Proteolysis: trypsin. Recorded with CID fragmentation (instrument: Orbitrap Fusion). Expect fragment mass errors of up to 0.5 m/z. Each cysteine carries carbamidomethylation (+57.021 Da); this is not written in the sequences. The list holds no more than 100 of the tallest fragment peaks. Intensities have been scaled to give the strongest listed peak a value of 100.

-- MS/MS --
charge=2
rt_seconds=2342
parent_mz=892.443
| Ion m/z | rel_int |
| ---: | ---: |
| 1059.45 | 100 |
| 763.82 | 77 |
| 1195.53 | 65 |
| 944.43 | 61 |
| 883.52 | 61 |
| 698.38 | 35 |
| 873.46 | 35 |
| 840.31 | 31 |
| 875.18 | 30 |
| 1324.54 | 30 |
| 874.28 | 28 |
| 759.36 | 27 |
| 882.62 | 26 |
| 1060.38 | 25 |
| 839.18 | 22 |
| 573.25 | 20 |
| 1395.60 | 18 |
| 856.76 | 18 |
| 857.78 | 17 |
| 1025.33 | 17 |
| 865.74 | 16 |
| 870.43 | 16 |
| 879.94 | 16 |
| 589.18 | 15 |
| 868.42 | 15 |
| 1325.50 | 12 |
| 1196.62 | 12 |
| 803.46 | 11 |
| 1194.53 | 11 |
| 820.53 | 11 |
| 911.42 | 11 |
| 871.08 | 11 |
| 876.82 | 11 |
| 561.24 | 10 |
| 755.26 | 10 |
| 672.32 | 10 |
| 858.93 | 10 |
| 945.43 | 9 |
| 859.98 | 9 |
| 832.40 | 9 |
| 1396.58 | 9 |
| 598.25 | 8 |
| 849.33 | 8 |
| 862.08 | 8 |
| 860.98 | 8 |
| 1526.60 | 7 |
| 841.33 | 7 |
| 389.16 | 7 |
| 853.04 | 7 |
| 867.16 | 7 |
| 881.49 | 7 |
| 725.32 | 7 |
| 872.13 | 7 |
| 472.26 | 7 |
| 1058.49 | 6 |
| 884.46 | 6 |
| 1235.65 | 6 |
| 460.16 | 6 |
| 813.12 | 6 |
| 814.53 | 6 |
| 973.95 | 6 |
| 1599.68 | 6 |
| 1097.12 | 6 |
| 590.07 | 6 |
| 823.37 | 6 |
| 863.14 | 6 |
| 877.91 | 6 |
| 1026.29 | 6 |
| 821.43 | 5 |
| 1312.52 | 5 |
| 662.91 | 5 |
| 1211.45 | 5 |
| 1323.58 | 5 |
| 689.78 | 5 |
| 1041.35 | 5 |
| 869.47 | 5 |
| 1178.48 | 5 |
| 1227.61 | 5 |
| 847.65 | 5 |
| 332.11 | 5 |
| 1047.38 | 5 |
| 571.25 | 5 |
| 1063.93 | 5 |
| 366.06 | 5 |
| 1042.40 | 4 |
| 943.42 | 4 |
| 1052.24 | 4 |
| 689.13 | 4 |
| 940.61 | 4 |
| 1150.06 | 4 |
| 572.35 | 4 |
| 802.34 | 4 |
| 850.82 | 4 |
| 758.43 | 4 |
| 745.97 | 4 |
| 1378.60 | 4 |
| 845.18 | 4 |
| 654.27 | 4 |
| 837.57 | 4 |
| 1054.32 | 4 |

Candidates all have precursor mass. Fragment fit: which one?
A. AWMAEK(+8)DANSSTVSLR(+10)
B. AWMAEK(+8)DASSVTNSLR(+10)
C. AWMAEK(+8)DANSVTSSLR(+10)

Select C (AWMAEK(+8)DANSVTSSLR(+10)).

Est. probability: 99%
Explained peaks: [(472.26, "y4"), (573.25, "y5 +T"), (672.32, "y6 +V"), (759.36, "y7 +S"), (873.46, "y8 +N"), (944.43, "y9 +A"), (1059.45, "y10 +D"), (1195.53, "y11 +K(+8)"), (598.25, "y11^2+"), (1324.54, "y12 +E"), (662.91, "y12^2+"), (1395.60, "y13 +A"), (698.38, "y13^2+"), (1526.60, "y14 +M"), (763.82, "y14^2+"), (389.16, "b3 +AWM"), (460.16, "b4 +A"), (589.18, "b5 +E"), (725.32, "b6 +K(+8)"), (840.31, "b7 +D"), (911.42, "b8 +A"), (1025.33, "b9 +N"), (1211.45, "b11 +SV"), (1312.52, "b12 +T"), (1599.68, "b15 +SSL"), (1041.35, "y10-H2O"), (1178.48, "y11-NH3"), (1378.60, "y13-NH3"), (571.25, "b5-H2O"), (823.37, "b7-NH3"), (1194.53, "b11-NH3"), (561.24, "a5"), (883.52, "prec-H2O^2+"), (590.07, "b5 iso1"), (841.33, "b7 iso1"), (945.43, "y9 iso1"), (1026.29, "b9 iso1"), (1060.38, "y10 iso1"), (1196.62, "y11 iso1"), (1325.50, "y12 iso1"), (1396.58, "y13 iso1")]